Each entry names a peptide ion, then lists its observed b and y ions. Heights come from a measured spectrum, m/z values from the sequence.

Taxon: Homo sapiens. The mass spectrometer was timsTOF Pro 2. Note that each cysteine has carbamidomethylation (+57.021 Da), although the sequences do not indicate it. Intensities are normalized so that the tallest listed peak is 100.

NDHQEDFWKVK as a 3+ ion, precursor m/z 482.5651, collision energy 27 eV
246.181	31	y2
367.136	74	b3
495.195	73	b4
560.355	64	y4
608.809	100	y9++
624.237	89	b5
666.323	45	y10++
707.424	67	y5
739.264	81	b6
822.451	17	y6
886.333	38	b7
951.493	21	y7
1079.552	53	y8

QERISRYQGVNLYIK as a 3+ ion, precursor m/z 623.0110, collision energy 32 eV
260.197	28	y2
385.717	33	b6++
423.260	29	y3
527.294	28	b4
536.344	26	y4
609.323	34	b10++
627.354	13	y10++
650.387	35	y5
666.344	84	b11++
722.886	88	b12++
727.412	29	y12++
749.456	28	y6
770.427	17	b6
804.418	96	b13++
860.960	100	b14++
869.984	44	y14++
1331.682	6	b11

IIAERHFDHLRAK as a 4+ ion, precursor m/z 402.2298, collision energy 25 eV
312.701	100	y5++
370.214	24	y6++
374.251	36	y3
487.335	33	y4
590.328	36	y9++
624.394	43	y5
654.850	16	y10++
690.368	46	y11++
739.421	16	y6
886.489	22	y7

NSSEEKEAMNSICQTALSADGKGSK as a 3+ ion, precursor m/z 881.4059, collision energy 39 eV
476.283	40	y5
661.822	66	y13++
662.347	37	y7
749.379	100	y8
818.902	81	y16++
862.463	53	y9
884.422	63	y17++
933.500	54	y10
1006.415	34	b9
1034.548	36	y11
1113.031	37	y21++

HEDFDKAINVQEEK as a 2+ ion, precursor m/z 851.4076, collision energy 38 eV
267.109	49	b2
405.198	74	y3
529.204	49	b4
533.257	59	y4
644.231	100	b5
746.368	89	y6
772.326	54	b6
843.363	84	b7
930.489	56	y8
956.447	65	b8
1058.584	38	y9
1169.559	36	b10
1320.679	9	y11
1426.660	27	b12
1435.706	17	y12
1564.749	31	y13

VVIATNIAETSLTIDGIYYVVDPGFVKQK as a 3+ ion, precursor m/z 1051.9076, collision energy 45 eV
199.144	65	b2
312.228	60	b3
402.242	26	y7++
484.313	41	b5
598.356	55	b6
640.356	55	y11++
711.440	26	b7
721.888	50	y12++
782.477	42	b8
803.477	39	y7
911.520	33	b9
971.520	45	y17++
1012.567	30	b10
1017.573	12	y9
1028.062	53	y18++
1071.578	36	y19++
1122.102	29	y20++
1186.623	90	y21++
1222.141	100	y22++
1278.683	38	y23++
1279.704	50	y11
1335.705	33	y24++
1386.229	18	y25++
1421.747	19	y26++
1442.768	33	y12
1478.289	48	y27++

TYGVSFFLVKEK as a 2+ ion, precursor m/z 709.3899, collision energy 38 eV
265.118	81	b2
276.155	18	y2
322.140	100	b3
404.250	86	y3
421.208	41	b4
503.319	41	y4
508.240	6	b5
616.403	16	y5
655.309	25	b6
763.471	34	y6
910.540	46	y7
997.572	91	y8
1014.529	10	b9
1096.640	17	y9
1142.625	11	b10
1153.662	62	y10
1271.667	9	b11
1316.725	10	y11

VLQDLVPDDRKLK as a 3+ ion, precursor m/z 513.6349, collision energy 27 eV
330.214	35	y5++
436.253	51	y7++
456.245	23	b4
485.788	32	y8++
542.330	30	y9++
544.393	23	y4
569.329	21	b5
599.843	85	y10++
659.420	28	y5
663.872	100	y11++
720.414	30	y12++
871.500	67	y7
880.477	22	b8
970.568	17	y8
1083.652	15	y9
1198.679	16	y10

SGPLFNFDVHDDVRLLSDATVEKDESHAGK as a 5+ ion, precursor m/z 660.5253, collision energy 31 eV
204.134	70	y2
436.217	99	y8++
499.262	54	y5
500.738	80	y9++
502.266	16	b5
557.769	100	b10++
600.796	77	y11++
628.305	81	y6
737.344	79	y14++
743.332	93	y7
763.377	46	b7
871.427	49	y8
878.404	57	b8
1000.469	38	y9
1114.532	5	b10
1150.071	39	b21++